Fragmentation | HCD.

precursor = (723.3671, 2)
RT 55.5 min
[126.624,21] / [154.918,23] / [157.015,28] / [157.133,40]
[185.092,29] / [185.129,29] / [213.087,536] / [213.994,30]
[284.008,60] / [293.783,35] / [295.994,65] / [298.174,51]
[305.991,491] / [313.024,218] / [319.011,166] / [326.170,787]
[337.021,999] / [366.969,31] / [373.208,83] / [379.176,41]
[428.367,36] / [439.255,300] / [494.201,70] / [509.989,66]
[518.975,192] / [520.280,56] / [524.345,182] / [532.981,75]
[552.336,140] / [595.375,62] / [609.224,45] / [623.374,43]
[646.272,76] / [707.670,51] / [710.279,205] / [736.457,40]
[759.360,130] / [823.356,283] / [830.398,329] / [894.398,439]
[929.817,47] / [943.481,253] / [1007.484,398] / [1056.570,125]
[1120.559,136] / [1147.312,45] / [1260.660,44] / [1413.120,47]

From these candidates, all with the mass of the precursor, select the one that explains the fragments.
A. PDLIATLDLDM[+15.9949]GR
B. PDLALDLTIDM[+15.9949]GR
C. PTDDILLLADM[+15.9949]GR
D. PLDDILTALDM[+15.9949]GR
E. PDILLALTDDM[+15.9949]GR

PDILLALTDDM[+15.9949]GR (E). b and y ions with a match: 7 for A, 5 for B, 2 for C, 4 for D and 14 for E.

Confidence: 99%
Explained peaks: b3 (326.17); b2 (213.09); y8 (894.40); y9 (1007.48); y8-CH4SO (830.40); b4 (439.26); y7 (823.36); y9-CH4SO (943.48); y6 (710.28); a5 (524.35); b5 (552.34); y10 (1120.56); y7-CH4SO (759.36); y10-CH4SO (1056.57); y4 (494.20); a6 (595.38); a3 (298.17); y5 (609.22); b6 (623.37); y3 (379.18); internal-LA-CO (157.13); b7 (736.46); a2 (185.09); internal-LA (185.13)